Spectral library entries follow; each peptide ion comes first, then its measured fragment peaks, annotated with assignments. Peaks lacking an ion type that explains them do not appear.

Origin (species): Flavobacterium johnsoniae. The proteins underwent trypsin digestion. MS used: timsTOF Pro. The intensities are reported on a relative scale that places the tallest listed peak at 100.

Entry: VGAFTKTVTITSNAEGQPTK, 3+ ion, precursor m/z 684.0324
<peaks>
#1 315.128/14 <internal-NAE>
#2 345.217/10 <y3>
#3 444.249/8 <b9-H2O^2>
#4 453.255/17 <b9^2>
#5 456.250/12 <y4-NH3>
#6 530.302/21 <y5>
#7 560.315/13 <b11^2>
#8 594.840/8 <b12-H2O^2>
#9 615.308/12 <y12-NH3^2>
#10 659.336/19 <y6>
#11 705.396/8 <b7>
#12 730.369/95 <y7>
#13 752.387/13 <b15-NH3^2>
#14 804.455/22 <b8>
#15 827.387/20 <y8-NH3>
#16 844.424/19 <y8>
#17 887.509/31 <b9-H2O>
#18 905.510/73 <b9>
#19 911.983/14 <y17^2>
#20 931.444/100 <y9>
#21 976.011/39 <y19^2>
#22 1000.581/8 <b10-H2O>
#23 1018.584/17 <b10>
#24 1032.494/43 <y10>
#25 1206.658/7 <b12>
#26 1894.010/32 <y18>
</peaks>
Chance of being right: 0.99

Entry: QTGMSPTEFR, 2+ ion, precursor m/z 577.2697
<peaks>
#1 230.113/10 <b2>
#2 322.186/8 <y2>
#3 359.676/9 <y6-H2O^2>
#4 534.264/8 <y4-H2O>
#5 552.282/6 <y4>
#6 649.328/100 <y5>
#7 685.299/8 <b7-H2O>
#8 736.358/35 <y6>
#9 867.407/10 <y7>
#10 924.427/53 <y8>
#11 1025.478/16 <y9>
</peaks>
Chance of being right: 0.99

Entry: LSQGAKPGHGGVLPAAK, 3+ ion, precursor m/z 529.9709
<peaks>
#1 354.216/8 <internal-GAKP>
#2 368.192/9 <b4-H2O>
#3 386.241/22 <y4>
#4 445.240/10 <y10-NH3^2>
#5 493.779/6 <y11-NH3^2>
#6 499.318/14 <y5>
#7 536.778/15 <b12-NH3^2>
#8 566.325/14 <y12^2>
#9 568.309/8 <b6-NH3>
#10 601.847/12 <b13^2>
#11 685.884/8 <b15^2>
#12 694.395/10 <y15^2>
#13 712.433/27 <y8>
#14 728.901/11 <y16-H2O^2>
#15 906.516/2 <y10>
#16 986.539/15 <y11-NH3>
#17 1003.574/91 <y11>
#18 1071.567/4 <b12-H2O>
#19 1114.621/6 <y12-NH3>
#20 1259.725/44 <y14>
#21 1474.814/100 <y16>
</peaks>
Chance of being right: 0.99

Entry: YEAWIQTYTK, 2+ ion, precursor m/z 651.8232
<peaks>
#1 265.117/28 <a2>
#2 293.113/61 <b2>
#3 364.150/42 <b3>
#4 366.165/8 <internal-TYT>
#5 411.223/6 <y3>
#6 428.228/7 <internal-WIQ>
#7 494.222/5 <internal-QTYT>
#8 512.271/29 <y4>
#9 522.235/21 <a4>
#10 550.222/9 <b4>
#11 635.320/8 <a5>
#12 640.333/53 <y5>
#13 663.313/6 <b5>
#14 736.388/4 <y6-NH3>
#15 753.410/95 <y6>
#16 791.371/3 <b6>
#17 939.494/100 <y7>
#18 1010.528/71 <y8>
#19 1139.581/29 <y9>
</peaks>
Chance of being right: 0.99